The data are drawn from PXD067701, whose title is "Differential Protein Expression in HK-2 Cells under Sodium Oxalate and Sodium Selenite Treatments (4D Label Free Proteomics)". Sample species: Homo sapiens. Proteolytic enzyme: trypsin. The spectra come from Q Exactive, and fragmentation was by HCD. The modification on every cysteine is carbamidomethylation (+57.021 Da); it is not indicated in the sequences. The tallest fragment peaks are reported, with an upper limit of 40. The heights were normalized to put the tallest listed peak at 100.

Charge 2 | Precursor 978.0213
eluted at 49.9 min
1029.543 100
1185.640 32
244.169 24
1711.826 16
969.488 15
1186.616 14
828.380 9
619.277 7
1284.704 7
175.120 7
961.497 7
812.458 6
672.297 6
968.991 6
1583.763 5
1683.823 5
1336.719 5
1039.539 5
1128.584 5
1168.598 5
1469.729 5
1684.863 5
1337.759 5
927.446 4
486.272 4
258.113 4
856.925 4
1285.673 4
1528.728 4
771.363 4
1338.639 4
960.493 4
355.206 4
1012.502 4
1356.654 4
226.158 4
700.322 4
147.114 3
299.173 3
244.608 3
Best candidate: MAEMRPPLIETSINQPK (99%)
Molecular formula: C84H143N23O26S2
Calculated mass: 1954.0016 Da
Precursor error: +13.5 ppm
Bond coverage: 10 of 16
Source protein: Erbin (ERBIN, Q96RT1)
Neutral mass: 1954.028 Da
Order not shown by the fragments: M1-E3, M4-R5, P6-L8, T11-S12
Assigned peaks:
  147.114 y1
  244.169 y2
  486.272 y4
  619.277 b5
  812.458 y14²⁺
  968.991 prec-H2O²⁺
  969.488 prec-NH3²⁺
  1029.543 y9
  1039.539 b9
  1168.598 b10
  1338.639 b12-H2O
  1356.654 b12
  1469.729 b13
  1583.763 b14
  1711.826 b15